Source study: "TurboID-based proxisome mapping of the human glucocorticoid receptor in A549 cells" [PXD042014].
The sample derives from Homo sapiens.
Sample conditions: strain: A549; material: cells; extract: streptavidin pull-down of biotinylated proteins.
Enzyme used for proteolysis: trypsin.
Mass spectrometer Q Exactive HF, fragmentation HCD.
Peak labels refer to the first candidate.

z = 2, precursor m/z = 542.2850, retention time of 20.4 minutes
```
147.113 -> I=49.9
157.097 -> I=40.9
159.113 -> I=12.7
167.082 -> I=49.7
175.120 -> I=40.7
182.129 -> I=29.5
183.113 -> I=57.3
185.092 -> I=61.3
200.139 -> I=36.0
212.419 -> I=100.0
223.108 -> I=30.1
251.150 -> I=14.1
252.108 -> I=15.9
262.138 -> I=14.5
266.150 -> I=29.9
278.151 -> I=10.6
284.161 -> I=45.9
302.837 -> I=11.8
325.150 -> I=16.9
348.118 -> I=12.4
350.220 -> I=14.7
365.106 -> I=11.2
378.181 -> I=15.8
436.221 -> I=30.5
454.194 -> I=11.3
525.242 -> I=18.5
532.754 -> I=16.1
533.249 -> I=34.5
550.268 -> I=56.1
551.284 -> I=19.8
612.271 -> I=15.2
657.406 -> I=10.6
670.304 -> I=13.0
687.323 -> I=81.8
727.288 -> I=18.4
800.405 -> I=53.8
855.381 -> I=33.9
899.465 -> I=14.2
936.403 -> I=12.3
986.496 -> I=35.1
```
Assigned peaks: 147.11 is y1 +K | 278.15 is y2 +M | 436.22 is y4 +TG | 550.27 is y5 +N | 687.32 is y6 +H | 800.41 is y7 +L | 899.47 is y8 +V | 986.50 is y9 +S | 185.09 is b2 +PS | 284.16 is b3 +V | 533.25 is y5-NH3 | 670.30 is y6-NH3 | 167.08 is b2-H2O | 266.15 is b3-H2O | 157.10 is a2 | 251.15 is LH internal | 252.11 is HN internal | 350.22 is VLH internal
Peptide call: PSVLHNTGMK (99%)
Monoisotopic mass: 1082.5543 Da; Mass error: +1.1 ppm; Explained intensity: 54%; Backbone bonds with an ion: 8 of 9; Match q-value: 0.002; From protein: Nuclear receptor corepressor 2 (NCOR2, Q9Y618); Location: 1872-1881; Species: Homo sapiens; Neutral mass: 1082.555 Da; Residues whose order the peaks leave open: T7-G8